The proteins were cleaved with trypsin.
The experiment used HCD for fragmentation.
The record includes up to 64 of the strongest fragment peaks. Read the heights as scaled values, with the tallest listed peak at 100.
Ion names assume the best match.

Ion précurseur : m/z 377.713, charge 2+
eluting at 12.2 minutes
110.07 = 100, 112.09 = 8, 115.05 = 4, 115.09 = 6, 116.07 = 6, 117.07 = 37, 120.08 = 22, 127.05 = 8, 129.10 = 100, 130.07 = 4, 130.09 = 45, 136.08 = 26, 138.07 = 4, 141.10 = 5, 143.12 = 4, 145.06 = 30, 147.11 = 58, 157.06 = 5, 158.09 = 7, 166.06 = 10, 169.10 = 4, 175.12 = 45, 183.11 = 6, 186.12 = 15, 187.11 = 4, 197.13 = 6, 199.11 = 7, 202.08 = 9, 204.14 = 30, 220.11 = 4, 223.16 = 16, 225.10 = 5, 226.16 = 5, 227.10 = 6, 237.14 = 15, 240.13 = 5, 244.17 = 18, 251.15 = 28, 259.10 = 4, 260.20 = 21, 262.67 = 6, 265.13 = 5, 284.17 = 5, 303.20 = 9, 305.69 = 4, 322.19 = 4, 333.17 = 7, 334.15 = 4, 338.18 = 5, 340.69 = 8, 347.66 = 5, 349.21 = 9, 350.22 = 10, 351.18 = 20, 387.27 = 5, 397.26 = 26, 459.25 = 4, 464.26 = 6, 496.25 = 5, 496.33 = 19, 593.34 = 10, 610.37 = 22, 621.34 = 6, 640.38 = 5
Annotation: 110.07 = immonium H; 117.07 = a2; 127.05 = b2-H2O; 129.10 = y1-H2O; 130.09 = y1-NH3; 145.06 = b2; 147.11 = y1; 202.08 = internal SN; 223.16 = internal HL-CO; 237.14 = internal VH; 251.15 = internal HL; 259.10 = b3; 260.20 = y2; 305.69 = y5++; 340.69 = y6-NH3++; 349.21 = y6++; 350.22 = internal VHL; 351.18 = internal NVH; 397.26 = y3; 464.26 = internal NVHL; 496.33 = y4; 593.34 = y5-NH3; 610.37 = y5
Best match: GSNVHLK
Probability correct: 0.99
Elemental formula: C32H55N11O10; Theoretical neutral mass: 753.4133 Da; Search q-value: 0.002; Measured neutral mass: 753.411 Da